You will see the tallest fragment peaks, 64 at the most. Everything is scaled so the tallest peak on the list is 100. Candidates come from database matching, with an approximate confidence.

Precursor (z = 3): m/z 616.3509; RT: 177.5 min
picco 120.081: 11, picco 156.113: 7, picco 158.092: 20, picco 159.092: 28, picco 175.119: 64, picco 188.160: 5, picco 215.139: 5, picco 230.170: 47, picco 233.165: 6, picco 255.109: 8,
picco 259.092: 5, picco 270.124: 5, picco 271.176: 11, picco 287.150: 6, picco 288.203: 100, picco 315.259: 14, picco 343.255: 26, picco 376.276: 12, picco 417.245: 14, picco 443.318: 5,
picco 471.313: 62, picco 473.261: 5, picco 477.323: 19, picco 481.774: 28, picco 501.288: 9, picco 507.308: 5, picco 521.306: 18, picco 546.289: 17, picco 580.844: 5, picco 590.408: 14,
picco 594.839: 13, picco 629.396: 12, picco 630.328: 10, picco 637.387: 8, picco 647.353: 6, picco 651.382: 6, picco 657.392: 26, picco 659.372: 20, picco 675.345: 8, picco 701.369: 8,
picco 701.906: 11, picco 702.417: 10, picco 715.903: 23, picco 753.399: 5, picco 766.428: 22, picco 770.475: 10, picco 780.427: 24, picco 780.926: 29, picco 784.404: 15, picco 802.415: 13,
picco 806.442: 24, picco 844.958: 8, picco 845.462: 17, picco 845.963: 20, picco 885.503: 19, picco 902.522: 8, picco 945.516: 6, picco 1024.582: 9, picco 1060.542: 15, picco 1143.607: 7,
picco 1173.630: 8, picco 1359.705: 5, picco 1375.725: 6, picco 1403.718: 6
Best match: (+229.16)-IQWIDRFIEELR (prob. 0.99)
Elemental formula: C83[13C]4H136N21[15N]O22
Error: +0.3 ppm
Bond coverage: 11 of 11
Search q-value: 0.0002
Measured neutral mass: 1846.031 Da
Order not shown by the fragments: none
Identified fragments: immonium F (120.081); y1-NH3 (158.092); immonium W (159.092); y1 (175.119); intact tag (230.170); int EE (259.092); y2-NH3 (271.176); y2 (288.203); a1 (315.259); b1 (343.255); y3 (417.245); a2 (443.318); b2 (471.313); y7-NH3++ (473.261); y7++ (481.774); b6++ (521.306); y4 (546.289); b7++ (594.839); a3 (629.396); b8++ (651.382); b3 (657.392); y5 (659.372); b9++ (715.903); b4 (770.475); b10++ (780.427); b10++ isotope (780.926); y6 (806.442); b5 (885.503); y7-NH3 (945.516); b6-NH3 (1024.582); y8-NH3 (1060.542); y9-NH3 (1173.630); y10-NH3 (1359.705)
Probable co-eluting peptide: (+229.16)-GVDEATIIDILTK(+229.16)/3 at m/z 616.04, with y1 (376.276); y2 (477.323); b3 (501.288); y3 (590.408); b4 (630.328); b5 (701.369); b6 (802.415); b9 (1143.607)

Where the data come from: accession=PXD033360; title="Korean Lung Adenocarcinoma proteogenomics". The sample was sourced from Homo sapiens. Experimental condition: material: lung tissue; clinical group: never-smoker lung adenocarcinoma without EGFR or ALK alteration; extract: tryptic peptides, high-pH reversed-phase fraction, global proteome; fraction: 21. Peptides were produced with trypsin as the protease. MS instrument: Q Exactive | fragmentation: HCD.